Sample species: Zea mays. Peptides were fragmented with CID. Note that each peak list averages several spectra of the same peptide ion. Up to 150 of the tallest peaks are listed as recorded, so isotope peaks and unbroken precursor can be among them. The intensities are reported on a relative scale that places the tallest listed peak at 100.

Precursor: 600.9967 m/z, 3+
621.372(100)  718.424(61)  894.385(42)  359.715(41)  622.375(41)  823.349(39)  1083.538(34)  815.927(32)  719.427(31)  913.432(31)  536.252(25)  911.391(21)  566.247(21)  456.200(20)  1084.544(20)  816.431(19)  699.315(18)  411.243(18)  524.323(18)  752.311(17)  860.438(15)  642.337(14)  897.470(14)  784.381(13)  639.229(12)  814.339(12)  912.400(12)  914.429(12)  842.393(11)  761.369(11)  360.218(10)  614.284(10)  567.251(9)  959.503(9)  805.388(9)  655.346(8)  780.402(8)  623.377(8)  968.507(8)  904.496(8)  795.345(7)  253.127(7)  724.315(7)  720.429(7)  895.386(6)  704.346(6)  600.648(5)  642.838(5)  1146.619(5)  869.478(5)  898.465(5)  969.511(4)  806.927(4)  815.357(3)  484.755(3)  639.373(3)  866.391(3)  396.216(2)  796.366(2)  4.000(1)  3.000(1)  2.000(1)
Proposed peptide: GIAYLHELADPPIVHR - 99%
Modified residues: none | Theoretical neutral mass: 1799.9683 Da | Matched intensity: 57%
Peak assignments:
621.372: y5
718.424: y6
359.715: y6++
622.375: y5 isotope
1083.538: b10
815.927: y14++
719.427: y6 isotope
1084.544: b10 isotope
816.431: y14++ isotope
411.243: y3
524.323: y4
642.337: y11++
897.470: b8
784.381: b7
360.218: y6++ isotope
655.346: b6
780.402: y13++
623.377: y5 2nd isotope
968.507: b9
904.496: y8
720.429: y6 2nd isotope
642.838: y11++ isotope
1146.619: y10
869.478: a8
898.465: b8 isotope
969.511: b9 isotope
806.927: y14-H2O++
484.755: b9++